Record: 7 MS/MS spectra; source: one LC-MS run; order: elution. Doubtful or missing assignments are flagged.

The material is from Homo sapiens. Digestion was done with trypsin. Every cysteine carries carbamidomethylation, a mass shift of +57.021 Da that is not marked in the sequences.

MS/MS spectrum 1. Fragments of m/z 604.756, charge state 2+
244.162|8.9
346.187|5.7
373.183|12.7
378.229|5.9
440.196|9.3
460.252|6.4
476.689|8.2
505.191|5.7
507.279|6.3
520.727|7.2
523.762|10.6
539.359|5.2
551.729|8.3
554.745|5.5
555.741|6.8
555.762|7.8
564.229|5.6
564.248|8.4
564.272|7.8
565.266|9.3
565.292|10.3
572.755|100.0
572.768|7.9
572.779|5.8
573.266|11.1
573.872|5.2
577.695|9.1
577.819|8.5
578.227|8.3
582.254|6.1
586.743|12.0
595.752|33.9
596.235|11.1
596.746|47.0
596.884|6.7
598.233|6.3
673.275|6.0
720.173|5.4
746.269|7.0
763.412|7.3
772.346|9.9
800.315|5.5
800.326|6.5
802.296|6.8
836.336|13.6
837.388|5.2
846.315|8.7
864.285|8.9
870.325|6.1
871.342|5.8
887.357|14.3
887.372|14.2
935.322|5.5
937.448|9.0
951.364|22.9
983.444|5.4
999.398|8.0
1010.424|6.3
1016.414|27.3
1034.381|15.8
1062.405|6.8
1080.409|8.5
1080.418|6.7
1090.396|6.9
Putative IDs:
1. KEDM[Oxidation]TY[Phospho]AVR (prob. 99%)
Fragment matches:
precursor-H3PO4++ 555.762
precursor-CH4SO++ 572.755
precursor-H2O++ 595.752
precursor-NH3++ 596.235
y6 836.336
b6 864.285
y7-CH4SO 887.372
b7 935.322
y7 951.364
y8-CH4SO 1016.414
b8 1034.381
y8-H2O 1062.405
y8 1080.409

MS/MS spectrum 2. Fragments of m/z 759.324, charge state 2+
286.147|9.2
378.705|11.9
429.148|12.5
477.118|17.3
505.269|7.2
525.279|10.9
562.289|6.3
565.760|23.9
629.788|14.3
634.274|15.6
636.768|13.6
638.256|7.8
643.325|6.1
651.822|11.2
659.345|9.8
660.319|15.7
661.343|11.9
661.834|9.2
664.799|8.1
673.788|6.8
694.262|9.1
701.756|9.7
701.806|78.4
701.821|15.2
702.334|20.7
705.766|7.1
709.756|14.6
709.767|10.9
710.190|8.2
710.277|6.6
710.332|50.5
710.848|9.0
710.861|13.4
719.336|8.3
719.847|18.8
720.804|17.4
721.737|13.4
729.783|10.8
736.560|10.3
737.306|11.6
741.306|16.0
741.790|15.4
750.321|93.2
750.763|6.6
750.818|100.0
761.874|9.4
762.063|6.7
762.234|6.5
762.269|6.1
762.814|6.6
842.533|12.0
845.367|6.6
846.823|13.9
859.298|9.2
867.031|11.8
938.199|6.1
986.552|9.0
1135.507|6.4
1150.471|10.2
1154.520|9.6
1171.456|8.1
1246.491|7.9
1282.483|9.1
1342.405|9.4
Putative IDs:
1. DGSEAY[Phospho]RPGTTQR (prob. 75%)
2. DGS[Phospho]EAYRPGTTQR (prob. 15%)
Fragment matches (best match):
y2-NH3 286.147
y4 505.269
y5 562.289
y10++ 629.788
y6 659.345
y12++ 701.806
precursor-H3PO4++ 710.332
precursor-H2O++ 750.321
precursor-NH3++ 750.818
b7 859.298

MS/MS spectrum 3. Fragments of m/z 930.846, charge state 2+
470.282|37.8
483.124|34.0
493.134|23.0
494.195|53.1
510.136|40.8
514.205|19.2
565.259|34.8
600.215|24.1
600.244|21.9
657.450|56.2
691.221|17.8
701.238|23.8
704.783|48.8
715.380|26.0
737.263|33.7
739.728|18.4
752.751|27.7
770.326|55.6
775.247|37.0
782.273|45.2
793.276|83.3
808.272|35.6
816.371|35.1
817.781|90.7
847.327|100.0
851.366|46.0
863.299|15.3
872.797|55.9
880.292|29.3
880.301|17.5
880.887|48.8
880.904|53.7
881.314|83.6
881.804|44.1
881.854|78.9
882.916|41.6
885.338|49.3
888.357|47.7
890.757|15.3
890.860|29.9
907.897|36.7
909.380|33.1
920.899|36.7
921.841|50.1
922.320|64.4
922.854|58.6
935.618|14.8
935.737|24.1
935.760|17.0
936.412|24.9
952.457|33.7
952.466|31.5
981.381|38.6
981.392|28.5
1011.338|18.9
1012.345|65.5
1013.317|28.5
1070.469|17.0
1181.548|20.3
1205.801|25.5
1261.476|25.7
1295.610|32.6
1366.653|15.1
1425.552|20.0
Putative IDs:
1. VQEY[Phospho]HIMSSCY[Phospho]QR (prob. 98%)
Fragment matches:
int(EY[Phospho]H) 510.136
b4 600.215
b5 737.263
y10++ 752.751
y5-H2O 775.247
y5 793.276
y11-H2O++ 808.272
y12-NH3++ 872.797
y6 880.301
y12++ 881.314
precursor-H3PO4++ 881.854
precursor-H2O++ 921.841
precursor-NH3++ 922.320
b7 981.392
y7 1011.338
y9 1261.476

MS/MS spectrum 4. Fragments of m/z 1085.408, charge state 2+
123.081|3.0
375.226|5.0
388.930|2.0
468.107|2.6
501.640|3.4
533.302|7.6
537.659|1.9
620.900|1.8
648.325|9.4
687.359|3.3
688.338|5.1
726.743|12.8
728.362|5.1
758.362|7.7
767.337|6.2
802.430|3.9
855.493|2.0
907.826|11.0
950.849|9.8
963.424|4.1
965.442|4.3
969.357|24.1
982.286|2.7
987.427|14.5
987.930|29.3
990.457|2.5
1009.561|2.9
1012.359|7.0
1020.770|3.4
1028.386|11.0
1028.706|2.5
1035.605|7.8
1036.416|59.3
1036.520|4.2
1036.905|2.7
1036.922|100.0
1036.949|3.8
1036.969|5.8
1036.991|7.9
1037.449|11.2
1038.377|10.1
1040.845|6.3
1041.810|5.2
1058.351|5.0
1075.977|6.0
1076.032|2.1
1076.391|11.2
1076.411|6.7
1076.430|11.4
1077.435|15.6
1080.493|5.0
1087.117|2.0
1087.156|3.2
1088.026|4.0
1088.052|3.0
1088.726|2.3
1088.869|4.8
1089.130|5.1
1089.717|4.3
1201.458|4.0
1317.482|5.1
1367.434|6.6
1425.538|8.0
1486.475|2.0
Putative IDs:
1. KDS[Phospho]NELSDS[Phospho]AGEEDSADLK (prob. 50%)
2. KDSNELS[Phospho]DS[Phospho]AGEEDSADLK (prob. 35%)
Fragment matches (best match):
y3 375.226
y5 533.302
y6 648.325
y9 963.424
b8 969.357
b18++ 1012.359
precursor-H3PO4++ 1036.416
precursor-H3PO4++ iso1 1036.922
b9-H3PO4 1038.377
precursor-H2O++ 1076.411
y11 1201.458

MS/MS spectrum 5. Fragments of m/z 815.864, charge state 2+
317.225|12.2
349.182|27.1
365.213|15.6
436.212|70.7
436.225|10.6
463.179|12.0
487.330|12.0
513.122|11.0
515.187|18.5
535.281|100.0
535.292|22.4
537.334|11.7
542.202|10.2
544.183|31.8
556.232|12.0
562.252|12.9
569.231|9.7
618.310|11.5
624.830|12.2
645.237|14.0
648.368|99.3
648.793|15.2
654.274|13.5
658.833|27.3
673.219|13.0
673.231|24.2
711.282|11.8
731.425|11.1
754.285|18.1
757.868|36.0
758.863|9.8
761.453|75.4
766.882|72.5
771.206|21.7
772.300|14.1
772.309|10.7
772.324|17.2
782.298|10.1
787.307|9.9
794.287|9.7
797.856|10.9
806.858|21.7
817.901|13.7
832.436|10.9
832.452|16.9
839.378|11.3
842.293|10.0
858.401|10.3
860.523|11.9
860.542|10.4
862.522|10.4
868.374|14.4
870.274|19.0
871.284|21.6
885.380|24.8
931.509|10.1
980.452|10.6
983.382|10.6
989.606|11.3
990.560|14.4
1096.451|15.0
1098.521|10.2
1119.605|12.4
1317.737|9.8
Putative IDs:
1. SES[Phospho]EEEVLLVSSSR (prob. 70%)
2. S[Phospho]ESEEEVLLVSSSR (prob. 30%)
Fragment matches (best match):
y3 349.182
y4 436.212
b4 513.122
y5 535.281
b5-H3PO4 544.183
y6 648.368
y12-H3PO4++ 658.833
b6-H3PO4 673.231
y7 761.453
precursor-H3PO4++ 766.882
b6 771.206
b7-H3PO4 772.300
precursor-H2O++ 806.858
y8 860.523
b7 870.274
b8-H3PO4 885.380
b9 1096.451

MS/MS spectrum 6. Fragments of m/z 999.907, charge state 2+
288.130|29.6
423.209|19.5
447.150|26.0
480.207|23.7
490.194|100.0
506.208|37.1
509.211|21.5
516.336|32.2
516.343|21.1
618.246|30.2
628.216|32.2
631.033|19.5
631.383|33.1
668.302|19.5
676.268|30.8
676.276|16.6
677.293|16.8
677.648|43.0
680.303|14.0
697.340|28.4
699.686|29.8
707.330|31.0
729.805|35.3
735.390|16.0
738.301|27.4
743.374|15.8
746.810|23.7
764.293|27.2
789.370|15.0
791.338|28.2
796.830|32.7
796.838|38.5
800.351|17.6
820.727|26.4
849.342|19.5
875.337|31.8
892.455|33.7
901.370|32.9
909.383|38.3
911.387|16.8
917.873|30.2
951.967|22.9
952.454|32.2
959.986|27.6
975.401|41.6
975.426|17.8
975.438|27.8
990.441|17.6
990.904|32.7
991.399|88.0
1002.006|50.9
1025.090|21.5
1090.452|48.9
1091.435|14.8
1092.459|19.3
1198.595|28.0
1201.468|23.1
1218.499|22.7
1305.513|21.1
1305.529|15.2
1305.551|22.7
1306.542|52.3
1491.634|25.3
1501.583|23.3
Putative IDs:
1. ENYTWSQDY[Phospho]TDLEVR (prob. 90%)
Fragment matches:
b4-H2O 490.194
b5-H2O 676.276
b6-NH3 764.293
y12++ 796.838
b7 909.383
y7 975.426
precursor-H2O++ 990.904
precursor-NH3++ 991.399
y8 1090.452
y9-NH3 1201.468
y9 1218.499
y10 1305.529
y11 1491.634

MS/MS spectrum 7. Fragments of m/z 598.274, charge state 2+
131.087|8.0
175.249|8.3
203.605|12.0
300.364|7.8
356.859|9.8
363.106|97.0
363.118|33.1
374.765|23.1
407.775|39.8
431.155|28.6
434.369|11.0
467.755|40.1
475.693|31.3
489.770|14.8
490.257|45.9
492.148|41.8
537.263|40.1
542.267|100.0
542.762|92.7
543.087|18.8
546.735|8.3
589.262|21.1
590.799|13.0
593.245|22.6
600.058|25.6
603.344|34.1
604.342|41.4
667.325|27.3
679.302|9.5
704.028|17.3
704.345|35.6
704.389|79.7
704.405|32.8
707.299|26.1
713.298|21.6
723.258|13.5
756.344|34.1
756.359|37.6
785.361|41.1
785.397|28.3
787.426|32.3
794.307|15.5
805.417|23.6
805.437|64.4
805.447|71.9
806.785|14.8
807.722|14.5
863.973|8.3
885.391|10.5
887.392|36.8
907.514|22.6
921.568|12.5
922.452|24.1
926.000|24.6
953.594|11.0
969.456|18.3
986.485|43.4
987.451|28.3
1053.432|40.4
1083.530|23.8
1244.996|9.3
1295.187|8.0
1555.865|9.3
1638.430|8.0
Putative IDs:
1. Y[Phospho]FTTLSDLR (prob. 98%)
Fragment matches:
a2 363.106
y8-H2O++ 467.755
y4 490.257
b3 492.148
precursor-H2O++ 589.262
y5 603.344
y6 704.389
y7-H2O 787.426
y7 805.437